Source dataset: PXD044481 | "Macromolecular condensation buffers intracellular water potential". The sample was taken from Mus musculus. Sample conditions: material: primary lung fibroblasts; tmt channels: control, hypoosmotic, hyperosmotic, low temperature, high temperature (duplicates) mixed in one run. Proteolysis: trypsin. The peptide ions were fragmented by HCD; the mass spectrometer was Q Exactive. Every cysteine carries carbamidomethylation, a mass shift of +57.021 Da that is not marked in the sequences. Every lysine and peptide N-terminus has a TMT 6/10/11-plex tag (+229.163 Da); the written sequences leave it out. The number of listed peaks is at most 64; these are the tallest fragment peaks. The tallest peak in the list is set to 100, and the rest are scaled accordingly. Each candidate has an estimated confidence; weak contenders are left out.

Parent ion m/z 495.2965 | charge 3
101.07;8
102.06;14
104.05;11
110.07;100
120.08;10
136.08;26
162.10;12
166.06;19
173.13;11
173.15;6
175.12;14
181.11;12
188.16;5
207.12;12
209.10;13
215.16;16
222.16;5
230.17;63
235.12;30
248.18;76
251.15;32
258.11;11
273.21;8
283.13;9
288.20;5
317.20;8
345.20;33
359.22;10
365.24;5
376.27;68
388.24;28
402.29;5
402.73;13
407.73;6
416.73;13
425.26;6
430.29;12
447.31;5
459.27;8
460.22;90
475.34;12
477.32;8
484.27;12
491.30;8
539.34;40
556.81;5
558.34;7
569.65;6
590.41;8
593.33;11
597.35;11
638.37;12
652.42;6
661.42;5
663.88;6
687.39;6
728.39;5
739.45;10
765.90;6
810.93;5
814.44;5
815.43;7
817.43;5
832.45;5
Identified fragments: 376.27 (y1), 539.34 (y2), 652.42 (y3), 739.45 (y4), 251.15 (b2++), 832.45 (b5), 416.73 (b5++), 484.27 (b2-NH3), 597.35 (b3-NH3), 728.39 (b4-NH3), 814.44 (b5-H2O), 815.43 (b5-NH3), 407.73 (b5-H2O++), 104.05 (imm. M), 136.08 (imm. Y), 230.17 (whole tag)
Matches:
* RDIMSIYK - secure, 98%
PTMs: only the fixed ones; Chemical formula: C61[13C]8H116N14[15N]2O17S; Monoisotopic mass: 1482.8634 Da; Precursor mass error: +2.9 ppm; Matched intensity: 31%; Backbone bonds with an ion: 5 of 7; From protein: Ubiquitin-conjugating enzyme E2 Z (Ube2z, Q3UE37); Organism: Mus musculus; Precursor neutral mass: 1482.868 Da